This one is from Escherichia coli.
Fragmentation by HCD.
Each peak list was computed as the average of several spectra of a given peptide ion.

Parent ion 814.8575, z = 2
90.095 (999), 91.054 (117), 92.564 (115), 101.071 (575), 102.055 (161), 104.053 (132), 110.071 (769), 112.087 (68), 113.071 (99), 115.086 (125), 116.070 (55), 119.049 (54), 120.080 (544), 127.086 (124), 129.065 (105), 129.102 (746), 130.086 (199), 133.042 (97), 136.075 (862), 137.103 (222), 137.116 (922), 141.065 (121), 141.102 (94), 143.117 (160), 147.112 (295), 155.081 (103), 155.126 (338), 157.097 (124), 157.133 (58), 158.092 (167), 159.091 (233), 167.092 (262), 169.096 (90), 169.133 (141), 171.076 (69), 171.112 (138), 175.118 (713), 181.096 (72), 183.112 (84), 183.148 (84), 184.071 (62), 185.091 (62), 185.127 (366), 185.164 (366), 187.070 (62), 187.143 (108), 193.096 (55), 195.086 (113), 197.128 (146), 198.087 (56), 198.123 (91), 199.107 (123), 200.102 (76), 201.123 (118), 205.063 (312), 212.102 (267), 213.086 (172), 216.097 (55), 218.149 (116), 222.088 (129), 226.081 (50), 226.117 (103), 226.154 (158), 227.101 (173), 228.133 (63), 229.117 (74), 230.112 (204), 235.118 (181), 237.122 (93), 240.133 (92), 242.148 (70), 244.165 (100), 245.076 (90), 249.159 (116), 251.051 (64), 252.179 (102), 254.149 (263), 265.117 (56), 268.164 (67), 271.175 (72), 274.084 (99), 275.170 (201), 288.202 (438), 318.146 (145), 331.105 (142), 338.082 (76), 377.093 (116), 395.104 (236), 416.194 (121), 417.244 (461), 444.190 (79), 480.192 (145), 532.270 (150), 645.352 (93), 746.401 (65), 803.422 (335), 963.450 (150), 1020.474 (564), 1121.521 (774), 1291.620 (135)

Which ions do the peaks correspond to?
immonium E 102.06, immonium M 104.05, immonium R-NH3 112.09, immonium C(cam) 133.04, y1-NH3 158.09, y1 175.12, y2-NH3 271.18, b3-CH4SO 274.08, y2 288.20, internal-M[Oxidation]GL 318.15, b4-CH4SO 331.11, b3 338.08, b4-H2O 377.09, b4 395.10, y3 417.24, b5-CH4SO 444.19, y4 532.27, y5 645.35, y6 746.40, y7 803.42, y8 963.45, y9 1020.47, y10 1121.52, y12 1291.62

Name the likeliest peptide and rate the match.
SCM[Oxidation]GLTGC[Carbamidomethyl]GTIDELR 0.99

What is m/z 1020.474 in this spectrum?
What appears at m/z 1020.474 is y9, namely the last 9 residues (GCGTIDELR), charge 1+.

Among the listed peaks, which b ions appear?
b3 and b4.